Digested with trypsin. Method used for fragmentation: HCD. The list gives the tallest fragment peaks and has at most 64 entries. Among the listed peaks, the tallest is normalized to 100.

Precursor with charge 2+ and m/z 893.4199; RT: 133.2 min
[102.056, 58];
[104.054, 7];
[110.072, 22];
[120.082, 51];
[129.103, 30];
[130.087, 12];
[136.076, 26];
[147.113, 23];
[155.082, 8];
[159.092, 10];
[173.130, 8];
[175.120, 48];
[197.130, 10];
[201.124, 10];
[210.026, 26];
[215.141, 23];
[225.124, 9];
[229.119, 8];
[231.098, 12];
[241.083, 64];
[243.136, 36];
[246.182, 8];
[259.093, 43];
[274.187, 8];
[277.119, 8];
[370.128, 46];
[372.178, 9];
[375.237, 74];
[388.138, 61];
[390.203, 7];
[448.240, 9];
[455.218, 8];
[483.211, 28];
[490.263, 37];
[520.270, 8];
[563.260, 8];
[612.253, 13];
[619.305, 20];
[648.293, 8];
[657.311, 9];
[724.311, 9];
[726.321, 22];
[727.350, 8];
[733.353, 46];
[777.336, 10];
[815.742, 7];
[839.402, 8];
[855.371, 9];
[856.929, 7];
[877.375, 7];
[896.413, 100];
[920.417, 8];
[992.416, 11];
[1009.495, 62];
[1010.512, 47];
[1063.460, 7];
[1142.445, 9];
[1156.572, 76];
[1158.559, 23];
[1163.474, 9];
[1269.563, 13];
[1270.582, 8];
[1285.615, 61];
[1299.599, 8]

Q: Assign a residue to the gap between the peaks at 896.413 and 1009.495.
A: The step is 113.082; leucine or isoleucine (L/I) has residue mass 113.084 and matches it.

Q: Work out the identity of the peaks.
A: y1 +R 175.120, y2 +V 274.187, y3 +T 375.237, y4 +N(+0.98) 490.263, y5 +E 619.305, y6 +N 733.353, y7 +Y 896.413, y8 +L 1009.495, y9 +F 1156.572, y10 +E 1285.615, b2 +EE 259.093, b3 +E 388.138, b6 +IEF 777.336, b2-H2O 241.083, b3-H2O 370.128, b4-H2O 483.211, b5-H2O 612.253, a1 102.056, a2 231.098, internal-TV-CO 173.130, internal-TV 201.124, internal-EI-CO 215.141, internal-EI-H2O 225.124, internal-EI 243.136, internal-EF 277.119, internal-EEI 372.178, internal-IEF 390.203, imm. F 120.082, imm. Y 136.076

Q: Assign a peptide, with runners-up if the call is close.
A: EEEIEFLYNEN(+0.98)TVR 0.99

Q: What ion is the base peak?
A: The signal at m/z 896.413 is annotated y7: the last 7 residues (YNENTVR), charge 1+.

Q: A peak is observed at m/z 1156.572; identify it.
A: The peak at m/z 1156.572 belongs to y9, i.e. the last 9 residues (FLYNENTVR), charge 1+.

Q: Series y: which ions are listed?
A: y1, y2, y3, y4, y5, y6, y7, y8, y9 and y10.